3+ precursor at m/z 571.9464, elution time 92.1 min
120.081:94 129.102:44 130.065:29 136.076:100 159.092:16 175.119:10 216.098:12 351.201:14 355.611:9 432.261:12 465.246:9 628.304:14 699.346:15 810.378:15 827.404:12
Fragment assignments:
120.081,Imm-F
129.102,y1-H2O
136.076,Imm-Y
159.092,Imm-W
216.098,b2
351.201,y3
465.246,y4
628.304,y5
699.346,y6
810.378,y7-NH3
827.404,y7
Top candidate: NTDVWTAVQAYNFGK (probable, 90%)
Modified residues: none | Formula: C78H112N20O24 | Calculated mass: 1712.8158 Da | Mass error: +0.9 ppm | Cleavages seen: 6 of 14 | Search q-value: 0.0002 | Protein: Lysozyme family protein (IGS65_002845, A0AAX1K456) | Location: 108-122 | Organism: Streptococcus mutans | Neutral mass: 1712.817 Da

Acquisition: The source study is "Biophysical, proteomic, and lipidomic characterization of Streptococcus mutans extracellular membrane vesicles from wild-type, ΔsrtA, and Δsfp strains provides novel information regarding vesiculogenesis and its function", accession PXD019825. The sample under study is from Streptococcus mutans serotype C. The peptides come from proteins digested with trypsin. Data acquired on Q Exactive HF.